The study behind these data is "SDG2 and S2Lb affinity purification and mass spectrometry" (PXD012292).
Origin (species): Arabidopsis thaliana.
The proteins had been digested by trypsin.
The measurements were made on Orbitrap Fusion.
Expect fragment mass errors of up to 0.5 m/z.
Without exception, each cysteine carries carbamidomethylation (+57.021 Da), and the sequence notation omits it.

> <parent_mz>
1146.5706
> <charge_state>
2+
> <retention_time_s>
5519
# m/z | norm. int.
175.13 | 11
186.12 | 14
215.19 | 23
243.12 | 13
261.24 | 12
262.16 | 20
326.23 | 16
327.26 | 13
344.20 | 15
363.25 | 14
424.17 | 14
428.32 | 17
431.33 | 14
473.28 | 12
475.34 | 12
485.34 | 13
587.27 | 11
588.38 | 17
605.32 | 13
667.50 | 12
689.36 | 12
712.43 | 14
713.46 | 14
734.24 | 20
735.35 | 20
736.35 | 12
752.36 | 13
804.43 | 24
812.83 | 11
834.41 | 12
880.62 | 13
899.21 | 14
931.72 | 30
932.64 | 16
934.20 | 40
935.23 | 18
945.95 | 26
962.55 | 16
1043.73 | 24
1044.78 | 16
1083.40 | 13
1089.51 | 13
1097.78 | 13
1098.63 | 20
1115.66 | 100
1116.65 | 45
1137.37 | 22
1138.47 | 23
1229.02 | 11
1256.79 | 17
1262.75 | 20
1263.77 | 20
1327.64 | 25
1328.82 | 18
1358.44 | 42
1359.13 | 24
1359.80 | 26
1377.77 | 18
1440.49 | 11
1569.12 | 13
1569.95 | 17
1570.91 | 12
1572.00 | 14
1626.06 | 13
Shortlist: {"M[Oxidation]LYDQGQLANVYLDGFSITK": "80%", "FNTLETTLTHSSGPASYGRPR": "10%"}
The evidence is split between these peptides.
Neutral mass: 2291.127 Da
Interpreted peaks (first sequence):
243.12 b2-H2O
261.24 b2
424.17 b3
431.33 y4-NH3
667.50 b5
834.41 b7-H2O
880.62 y8
1043.73 y9
1044.78 y9 iso1
1256.79 y11
1327.64 y12
1328.82 y12 iso1
1569.12 y14
1626.06 y15